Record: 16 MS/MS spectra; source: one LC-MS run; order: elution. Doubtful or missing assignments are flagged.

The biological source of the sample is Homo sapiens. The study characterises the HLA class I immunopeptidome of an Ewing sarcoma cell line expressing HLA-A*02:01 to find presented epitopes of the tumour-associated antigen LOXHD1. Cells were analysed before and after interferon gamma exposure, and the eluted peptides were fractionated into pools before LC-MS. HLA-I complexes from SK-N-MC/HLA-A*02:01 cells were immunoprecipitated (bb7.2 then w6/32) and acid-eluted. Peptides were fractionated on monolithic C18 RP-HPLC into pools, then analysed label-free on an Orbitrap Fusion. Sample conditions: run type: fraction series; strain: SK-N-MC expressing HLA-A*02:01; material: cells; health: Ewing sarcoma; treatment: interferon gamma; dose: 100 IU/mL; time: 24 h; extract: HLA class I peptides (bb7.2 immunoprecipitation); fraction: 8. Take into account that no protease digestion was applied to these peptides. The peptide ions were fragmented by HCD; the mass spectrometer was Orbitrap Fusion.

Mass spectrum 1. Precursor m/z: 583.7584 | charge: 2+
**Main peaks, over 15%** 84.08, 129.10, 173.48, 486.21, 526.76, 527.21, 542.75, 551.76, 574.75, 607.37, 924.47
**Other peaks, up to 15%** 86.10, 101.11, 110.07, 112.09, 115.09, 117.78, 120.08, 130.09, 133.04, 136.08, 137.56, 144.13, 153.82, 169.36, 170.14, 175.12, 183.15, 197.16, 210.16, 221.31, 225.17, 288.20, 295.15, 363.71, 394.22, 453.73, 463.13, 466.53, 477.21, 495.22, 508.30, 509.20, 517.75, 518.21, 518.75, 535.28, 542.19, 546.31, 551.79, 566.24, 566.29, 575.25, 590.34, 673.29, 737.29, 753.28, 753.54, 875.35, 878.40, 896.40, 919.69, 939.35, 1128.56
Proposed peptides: no reliable match

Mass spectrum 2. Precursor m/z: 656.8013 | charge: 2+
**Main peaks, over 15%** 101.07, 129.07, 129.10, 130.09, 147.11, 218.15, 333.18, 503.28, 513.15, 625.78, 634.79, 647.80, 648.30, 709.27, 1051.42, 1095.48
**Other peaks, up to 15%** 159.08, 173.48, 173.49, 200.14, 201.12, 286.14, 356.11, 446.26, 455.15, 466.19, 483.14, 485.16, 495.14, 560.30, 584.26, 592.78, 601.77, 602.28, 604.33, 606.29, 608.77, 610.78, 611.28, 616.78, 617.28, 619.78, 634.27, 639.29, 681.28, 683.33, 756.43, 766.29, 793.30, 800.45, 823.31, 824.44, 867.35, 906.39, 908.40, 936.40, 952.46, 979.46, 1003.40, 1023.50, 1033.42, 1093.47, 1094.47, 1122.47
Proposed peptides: no peptide assigned

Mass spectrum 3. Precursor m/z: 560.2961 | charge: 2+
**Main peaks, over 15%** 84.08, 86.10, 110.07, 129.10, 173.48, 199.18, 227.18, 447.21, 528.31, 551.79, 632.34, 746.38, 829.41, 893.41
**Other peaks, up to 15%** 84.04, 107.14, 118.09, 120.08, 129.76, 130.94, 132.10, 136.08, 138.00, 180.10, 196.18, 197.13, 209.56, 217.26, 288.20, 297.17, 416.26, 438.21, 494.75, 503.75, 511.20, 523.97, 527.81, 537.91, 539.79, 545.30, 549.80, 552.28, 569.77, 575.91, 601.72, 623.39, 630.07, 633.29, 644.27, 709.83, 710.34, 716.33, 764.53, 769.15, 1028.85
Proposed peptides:
#1 LLM(ox)NSEQRI (prob. 0.99)
Order taken from the database: none
Matched peaks: [(132.10, "y1+"), (288.20, "y2+"), (416.26, "y3+"), (545.30, "y4+"), (632.34, "y5+"), (746.38, "y6+"), (893.41, "y7+"), (447.21, "y7++"), (503.75, "y8++"), (227.18, "b2+"), (494.75, "b8++"), (829.41, "y7-CH4SO+"), (438.21, "y7-H2O++"), (199.18, "a2+"), (84.04, "imm. E-H2O"), (86.10, "imm. L/I")]

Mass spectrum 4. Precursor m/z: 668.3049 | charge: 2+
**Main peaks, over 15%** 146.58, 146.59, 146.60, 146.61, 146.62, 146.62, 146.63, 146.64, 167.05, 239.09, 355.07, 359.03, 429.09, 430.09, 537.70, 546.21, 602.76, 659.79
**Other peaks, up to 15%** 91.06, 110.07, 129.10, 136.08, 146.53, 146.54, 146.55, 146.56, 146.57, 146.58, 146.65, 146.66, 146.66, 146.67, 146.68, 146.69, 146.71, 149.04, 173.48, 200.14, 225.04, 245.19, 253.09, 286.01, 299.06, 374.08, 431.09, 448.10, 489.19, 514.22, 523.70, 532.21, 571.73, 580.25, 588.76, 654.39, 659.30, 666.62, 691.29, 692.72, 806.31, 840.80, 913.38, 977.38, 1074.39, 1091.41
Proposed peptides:
#1 KM(ox)HDYDGNNLL (prob. 0.90)
Order taken from the database: K1-Y5, G7-N8
Matched peaks: [(245.19, "y2+"), (691.29, "b5+"), (806.31, "b6+"), (977.38, "b8+"), (489.19, "b8++"), (1091.41, "b9+"), (546.21, "b9++"), (602.76, "b10++"), (1074.39, "b9-NH3+"), (537.70, "b9-NH3++"), (659.30, "p-H2O++"), (659.79, "p-NH3++"), (110.07, "imm. H"), (136.08, "imm. Y")]

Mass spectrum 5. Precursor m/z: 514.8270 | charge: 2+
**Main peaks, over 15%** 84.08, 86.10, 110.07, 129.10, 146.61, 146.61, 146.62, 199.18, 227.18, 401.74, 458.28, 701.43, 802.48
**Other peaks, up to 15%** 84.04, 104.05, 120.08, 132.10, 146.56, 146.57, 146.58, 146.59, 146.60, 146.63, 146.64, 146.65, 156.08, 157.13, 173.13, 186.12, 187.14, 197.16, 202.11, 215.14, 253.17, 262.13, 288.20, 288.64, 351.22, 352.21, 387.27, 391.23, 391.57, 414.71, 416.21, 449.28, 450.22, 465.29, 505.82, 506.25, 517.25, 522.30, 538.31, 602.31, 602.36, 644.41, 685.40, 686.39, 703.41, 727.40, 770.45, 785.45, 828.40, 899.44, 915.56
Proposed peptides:
#1 ILTGKELRV (prob. 0.95)
Order taken from the database: K5-E6, L7-V9
Matched peaks: [(387.27, "y3+"), (644.41, "y5+"), (701.43, "y6+"), (351.22, "y6++"), (802.48, "y7+"), (401.74, "y7++"), (915.56, "y8+"), (458.28, "y8++"), (227.18, "b2+"), (785.45, "y7-NH3+"), (449.28, "y8-H2O++"), (199.18, "a2+"), (505.82, "p-H2O++"), (186.12, "int GK"), (187.14, "int LT-CO"), (215.14, "int LT"), (416.21, "int TGKE"), (84.04, "imm. E-H2O"), (84.08, "imm. K-NH3"), (86.10, "imm. L/I")]

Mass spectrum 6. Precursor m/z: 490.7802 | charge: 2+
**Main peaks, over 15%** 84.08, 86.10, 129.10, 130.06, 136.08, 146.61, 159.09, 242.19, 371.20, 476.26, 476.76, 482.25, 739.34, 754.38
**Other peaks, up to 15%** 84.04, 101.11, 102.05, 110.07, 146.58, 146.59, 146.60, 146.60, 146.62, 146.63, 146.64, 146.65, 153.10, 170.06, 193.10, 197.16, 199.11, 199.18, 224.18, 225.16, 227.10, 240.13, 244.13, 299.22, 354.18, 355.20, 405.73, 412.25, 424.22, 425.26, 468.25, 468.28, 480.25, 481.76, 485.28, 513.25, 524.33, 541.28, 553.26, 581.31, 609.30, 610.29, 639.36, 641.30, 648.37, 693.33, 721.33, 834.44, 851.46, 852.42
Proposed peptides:
#1 LIDDVHRL (prob. 0.70)
Matched peaks: [(425.26, "y3+"), (524.33, "y4+"), (639.36, "y5+"), (754.38, "y6+"), (199.18, "a2+"), (86.10, "imm. L/I"), (110.07, "imm. H")]

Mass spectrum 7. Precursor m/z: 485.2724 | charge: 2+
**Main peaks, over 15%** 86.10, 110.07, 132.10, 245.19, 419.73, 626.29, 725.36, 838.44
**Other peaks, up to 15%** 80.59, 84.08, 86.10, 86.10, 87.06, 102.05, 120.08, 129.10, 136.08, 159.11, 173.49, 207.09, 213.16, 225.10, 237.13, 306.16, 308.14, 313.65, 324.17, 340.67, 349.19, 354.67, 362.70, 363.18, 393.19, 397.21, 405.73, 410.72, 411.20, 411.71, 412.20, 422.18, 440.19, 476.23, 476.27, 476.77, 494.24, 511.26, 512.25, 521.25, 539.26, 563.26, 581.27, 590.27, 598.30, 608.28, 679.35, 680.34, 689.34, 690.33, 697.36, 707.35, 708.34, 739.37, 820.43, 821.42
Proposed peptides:
#1 SVHSTNVLL (prob. 0.90)
Order taken from the database: S1-H3
Matched peaks: [(132.10, "y1+"), (245.19, "y2+"), (324.17, "b3+"), (411.20, "b4+"), (512.25, "b5+"), (626.29, "b6+"), (313.65, "b6++"), (725.36, "b7+"), (363.18, "b7++"), (838.44, "b8+"), (419.73, "b8++"), (306.16, "b3-H2O+"), (393.19, "b4-H2O+"), (494.24, "b5-H2O+"), (608.28, "b6-H2O+"), (707.35, "b7-H2O+"), (354.67, "b7-NH3++"), (820.43, "b8-H2O+"), (821.42, "b8-NH3+"), (410.72, "b8-H2O++"), (159.11, "a2+"), (598.30, "a6+"), (697.36, "a7+"), (476.27, "p-H2O++"), (207.09, "int HS-H2O"), (213.16, "int VL"), (225.10, "int HS"), (237.13, "int VH"), (440.19, "int HSTN"), (86.10, "imm. L/I"), (87.06, "imm. N"), (110.07, "imm. H")]

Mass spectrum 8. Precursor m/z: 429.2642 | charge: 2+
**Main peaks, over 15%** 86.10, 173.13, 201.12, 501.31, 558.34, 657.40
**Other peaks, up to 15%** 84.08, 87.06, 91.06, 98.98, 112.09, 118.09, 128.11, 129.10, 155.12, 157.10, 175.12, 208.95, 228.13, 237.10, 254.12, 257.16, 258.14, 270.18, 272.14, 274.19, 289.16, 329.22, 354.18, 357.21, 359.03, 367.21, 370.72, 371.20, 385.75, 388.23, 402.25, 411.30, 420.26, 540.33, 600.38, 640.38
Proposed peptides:
#1 SLGVINRV (prob. 0.98)
Order taken from the database: none
Matched peaks: [(118.09, "y1+"), (274.19, "y2+"), (388.23, "y3+"), (501.31, "y4+"), (600.38, "y5+"), (657.40, "y6+"), (385.75, "y7++"), (201.12, "b2+"), (258.14, "b3+"), (357.21, "b4+"), (370.72, "b7++"), (257.16, "y2-NH3+"), (371.20, "y3-NH3+"), (640.38, "y6-NH3+"), (173.13, "a2+"), (329.22, "a4+"), (420.26, "p-H2O++"), (129.10, "int GV-CO"), (157.10, "int GV"), (228.13, "int IN"), (270.18, "int LGV"), (86.10, "imm. L/I"), (87.06, "imm. N"), (112.09, "imm. R-NH3")]

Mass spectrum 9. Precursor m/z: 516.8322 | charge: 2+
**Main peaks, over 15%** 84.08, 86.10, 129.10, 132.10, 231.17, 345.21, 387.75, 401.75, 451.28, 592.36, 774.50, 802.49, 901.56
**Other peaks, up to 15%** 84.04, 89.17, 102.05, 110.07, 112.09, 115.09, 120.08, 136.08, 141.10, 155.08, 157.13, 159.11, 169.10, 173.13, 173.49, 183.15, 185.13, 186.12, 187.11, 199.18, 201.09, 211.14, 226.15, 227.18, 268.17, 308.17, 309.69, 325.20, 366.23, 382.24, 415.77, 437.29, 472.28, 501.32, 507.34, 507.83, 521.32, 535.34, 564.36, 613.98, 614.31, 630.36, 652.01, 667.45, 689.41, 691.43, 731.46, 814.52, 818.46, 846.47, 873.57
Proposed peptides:
#1 APRPLGPLVL (prob. 0.95)
Order taken from the database: A1-P2, P4-L5
Matched peaks: [(132.10, "y1+"), (231.17, "y2+"), (169.10, "b2+"), (325.20, "b3+"), (535.34, "b5+"), (592.36, "b6+"), (689.41, "b7+"), (345.21, "b7++"), (802.49, "b8+"), (401.75, "b8++"), (901.56, "b9+"), (451.28, "b9++"), (308.17, "b3-NH3+"), (141.10, "a2+"), (507.34, "a5+"), (564.36, "a6+"), (774.50, "a8+"), (873.57, "a9+"), (507.83, "p-H2O++"), (155.08, "int GP"), (183.15, "int PL-CO"), (211.14, "int PL"), (268.17, "int PLG"), (521.32, "int PRPLG"), (86.10, "imm. L/I"), (112.09, "imm. R-NH3")]

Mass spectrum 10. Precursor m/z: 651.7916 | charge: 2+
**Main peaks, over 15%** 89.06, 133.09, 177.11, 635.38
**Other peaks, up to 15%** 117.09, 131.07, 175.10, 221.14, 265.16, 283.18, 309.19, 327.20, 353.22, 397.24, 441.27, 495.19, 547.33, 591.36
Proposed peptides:
#1 AIFESPYPM(ox)TM (prob. 0.30)
Matched peaks: [(495.19, "y4+")]

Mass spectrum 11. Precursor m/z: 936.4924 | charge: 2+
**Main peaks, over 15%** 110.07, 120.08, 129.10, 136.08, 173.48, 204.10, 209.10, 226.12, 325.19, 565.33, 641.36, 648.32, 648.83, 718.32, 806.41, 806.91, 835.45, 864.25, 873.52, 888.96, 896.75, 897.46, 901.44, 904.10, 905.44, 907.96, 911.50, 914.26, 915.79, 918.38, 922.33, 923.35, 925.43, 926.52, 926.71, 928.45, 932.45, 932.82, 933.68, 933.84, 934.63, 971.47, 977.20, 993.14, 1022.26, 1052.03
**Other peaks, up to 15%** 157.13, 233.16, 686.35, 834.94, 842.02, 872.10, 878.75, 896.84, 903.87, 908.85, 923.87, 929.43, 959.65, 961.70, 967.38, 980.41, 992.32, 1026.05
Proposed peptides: not identified

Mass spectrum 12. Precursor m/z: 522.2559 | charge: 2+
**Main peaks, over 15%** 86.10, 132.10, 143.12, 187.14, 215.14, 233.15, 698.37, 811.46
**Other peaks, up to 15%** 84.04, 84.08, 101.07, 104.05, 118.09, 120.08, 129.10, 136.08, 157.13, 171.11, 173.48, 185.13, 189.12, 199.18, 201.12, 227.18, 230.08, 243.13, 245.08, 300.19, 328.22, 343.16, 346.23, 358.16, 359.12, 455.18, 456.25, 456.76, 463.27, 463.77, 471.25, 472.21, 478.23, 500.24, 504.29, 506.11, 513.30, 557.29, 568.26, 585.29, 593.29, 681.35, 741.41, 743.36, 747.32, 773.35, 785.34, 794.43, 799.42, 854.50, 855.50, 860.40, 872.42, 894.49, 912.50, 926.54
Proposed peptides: unknown

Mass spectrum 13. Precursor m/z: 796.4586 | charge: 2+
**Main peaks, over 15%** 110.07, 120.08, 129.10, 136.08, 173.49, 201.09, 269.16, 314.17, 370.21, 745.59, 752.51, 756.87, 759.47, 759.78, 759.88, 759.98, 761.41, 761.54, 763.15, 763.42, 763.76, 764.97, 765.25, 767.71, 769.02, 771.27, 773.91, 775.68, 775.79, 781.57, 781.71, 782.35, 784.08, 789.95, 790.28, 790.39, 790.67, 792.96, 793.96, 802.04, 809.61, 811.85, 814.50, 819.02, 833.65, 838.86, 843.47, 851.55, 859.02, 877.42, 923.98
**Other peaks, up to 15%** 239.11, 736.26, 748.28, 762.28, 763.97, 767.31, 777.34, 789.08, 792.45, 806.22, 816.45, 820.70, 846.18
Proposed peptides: unidentified

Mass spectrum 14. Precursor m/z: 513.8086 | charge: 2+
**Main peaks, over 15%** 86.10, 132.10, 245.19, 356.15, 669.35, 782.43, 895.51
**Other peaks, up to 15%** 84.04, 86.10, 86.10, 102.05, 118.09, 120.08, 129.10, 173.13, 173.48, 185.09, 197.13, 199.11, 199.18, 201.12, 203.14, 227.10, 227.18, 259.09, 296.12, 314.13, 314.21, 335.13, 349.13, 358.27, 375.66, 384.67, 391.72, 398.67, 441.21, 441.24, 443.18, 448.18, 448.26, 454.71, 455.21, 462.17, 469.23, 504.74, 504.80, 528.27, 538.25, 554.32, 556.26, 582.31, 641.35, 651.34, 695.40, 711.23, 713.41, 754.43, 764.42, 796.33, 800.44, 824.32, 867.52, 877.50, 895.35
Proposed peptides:
#1 SPEELLILL (prob. 0.90)
Order taken from the database: S1-P2
Matched peaks: [(132.10, "y1+"), (245.19, "y2+"), (358.27, "y3+"), (185.09, "b2+"), (314.13, "b3+"), (443.18, "b4+"), (556.26, "b5+"), (669.35, "b6+"), (782.43, "b7+"), (895.51, "b8+"), (227.18, "y2-H2O+"), (296.12, "b3-H2O+"), (538.25, "b5-H2O+"), (651.34, "b6-H2O+"), (764.42, "b7-H2O+"), (877.50, "b8-H2O+"), (528.27, "a5+"), (641.35, "a6+"), (754.43, "a7+"), (867.52, "a8+"), (504.80, "p-H2O++"), (199.11, "int PE-CO"), (227.10, "int PE"), (259.09, "int EE"), (356.15, "int PEE"), (469.23, "int PEEL"), (582.31, "int PEELL"), (695.40, "int PEELLI"), (84.04, "imm. E-H2O"), (86.10, "imm. L/I"), (102.05, "imm. E")]

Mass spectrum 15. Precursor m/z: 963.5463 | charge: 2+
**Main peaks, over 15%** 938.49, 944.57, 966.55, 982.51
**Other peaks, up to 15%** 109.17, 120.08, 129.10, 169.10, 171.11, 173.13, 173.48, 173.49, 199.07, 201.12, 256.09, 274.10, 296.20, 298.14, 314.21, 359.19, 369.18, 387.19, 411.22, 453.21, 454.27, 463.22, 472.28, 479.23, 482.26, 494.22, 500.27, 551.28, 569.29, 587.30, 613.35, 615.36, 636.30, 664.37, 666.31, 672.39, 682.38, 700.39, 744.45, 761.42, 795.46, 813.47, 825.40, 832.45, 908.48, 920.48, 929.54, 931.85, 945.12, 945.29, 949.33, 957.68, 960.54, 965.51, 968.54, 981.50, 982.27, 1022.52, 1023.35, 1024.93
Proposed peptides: unknown

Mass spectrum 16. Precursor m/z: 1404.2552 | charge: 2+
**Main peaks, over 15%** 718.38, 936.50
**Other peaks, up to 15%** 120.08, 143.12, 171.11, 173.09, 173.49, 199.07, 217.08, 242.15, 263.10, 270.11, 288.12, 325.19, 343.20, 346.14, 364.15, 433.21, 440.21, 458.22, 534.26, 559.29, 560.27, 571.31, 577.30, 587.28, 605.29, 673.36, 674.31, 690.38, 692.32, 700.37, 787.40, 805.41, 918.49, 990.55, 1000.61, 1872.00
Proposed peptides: unidentified